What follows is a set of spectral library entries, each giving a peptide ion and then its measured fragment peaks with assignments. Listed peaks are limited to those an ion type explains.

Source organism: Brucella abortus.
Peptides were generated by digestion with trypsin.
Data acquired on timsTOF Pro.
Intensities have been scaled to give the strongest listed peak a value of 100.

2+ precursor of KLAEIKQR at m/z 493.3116
	201.0879	2 internal AE
	242.1862	2 b2+
	303.1752	2 y2+
	314.1697	2 internal LAE
	337.2057	1 y5++
	414.2504	3 y3-NH3+
	431.2738	5 y3+
	442.2624	4 b4+
	527.3331	2 y4-NH3+
	544.3582	16 y4+
	555.3528	3 b5+
	673.4008	18 y5+
	727.4081	4 y6-NH3+
	744.4362	74 y6+
	811.5002	2 b7+
	840.4978	1 y7-NH3+
	857.5193	50 y7+
	985.6158	100 prec+
Match probability: 0.99